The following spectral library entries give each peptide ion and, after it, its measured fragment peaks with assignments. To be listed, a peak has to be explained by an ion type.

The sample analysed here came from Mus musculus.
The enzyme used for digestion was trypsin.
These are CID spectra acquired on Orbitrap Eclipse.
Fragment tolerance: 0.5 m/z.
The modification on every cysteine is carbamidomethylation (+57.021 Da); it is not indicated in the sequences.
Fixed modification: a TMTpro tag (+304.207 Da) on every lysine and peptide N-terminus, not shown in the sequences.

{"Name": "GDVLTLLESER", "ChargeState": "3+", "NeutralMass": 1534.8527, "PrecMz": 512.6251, "ions": [[304.15, 680, "y2"], [317.17, 222, "y5 2+"], [373.77, 799, "y6 2+"], [386.92, 882, "b5-H2O 2+"], [391.28, 1959, "y3"], [392.46, 195, "y3 M+1"], [395.78, 1661, "b5 2+"], [424.40, 1154, "y7 2+"], [443.44, 9999, "b6-H2O 2+"], [452.39, 5986, "b6 2+"], [477.26, 446, "b2"], [502.30, 801, "y4-H2O"], [503.18, 224, "y4-H2O M+1"], [506.74, 905, "precursor-H2O 3+"], [520.31, 2192, "y4"], [573.48, 2145, "b8 2+"], [576.53, 886, "b3"], [615.38, 277, "y5-H2O"], [616.92, 1252, "b9 2+"], [633.33, 3574, "y5"], [634.39, 728, "y5 M+1"], [689.44, 1085, "b4"], [690.47, 147, "b4 M+1"], [746.51, 983, "y6"], [747.58, 111, "y6 M+1"], [772.43, 801, "b5-H2O"], [773.48, 151, "b5-H2O M+1"], [790.44, 858, "b5"], [791.35, 215, "b5 M+1"], [847.41, 588, "y7"], [848.35, 205, "y7 M+1"], [903.61, 801, "b6"], [904.61, 124, "b6 M+1"]]}
Confidence in the match: 99%